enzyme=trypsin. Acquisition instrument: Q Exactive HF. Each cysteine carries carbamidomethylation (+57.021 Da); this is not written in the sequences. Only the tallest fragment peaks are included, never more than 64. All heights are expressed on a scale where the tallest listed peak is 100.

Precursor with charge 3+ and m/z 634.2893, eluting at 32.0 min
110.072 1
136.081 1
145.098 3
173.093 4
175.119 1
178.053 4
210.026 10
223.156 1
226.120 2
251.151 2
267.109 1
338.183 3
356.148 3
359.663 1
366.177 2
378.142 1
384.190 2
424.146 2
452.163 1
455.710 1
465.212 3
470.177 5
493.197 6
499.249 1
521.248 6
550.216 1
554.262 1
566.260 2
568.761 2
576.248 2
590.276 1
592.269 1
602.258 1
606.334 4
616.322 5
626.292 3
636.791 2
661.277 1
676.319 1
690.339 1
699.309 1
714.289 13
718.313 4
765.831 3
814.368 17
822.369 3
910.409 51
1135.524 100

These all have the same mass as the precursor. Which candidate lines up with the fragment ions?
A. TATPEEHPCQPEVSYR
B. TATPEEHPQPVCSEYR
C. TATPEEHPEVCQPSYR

Best fit: B

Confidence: almost certain, 99%
Marked peaks: 1135.524 [y9] | 910.409 [y7] | 814.368 [y13++] | 714.289 [y5] | 718.313 [internal PEEHPQ] | 173.093 [b2] | 765.831 [y12++] | 145.098 [a2] | 338.183 [y2] | 356.148 [internal PEE] | 226.120 [internal PQ] | 636.791 [y10++] | 455.710 [y7++] | 267.109 [internal EH] | 554.262 [y4] | 110.072 [imm. H] | 175.119 [y1]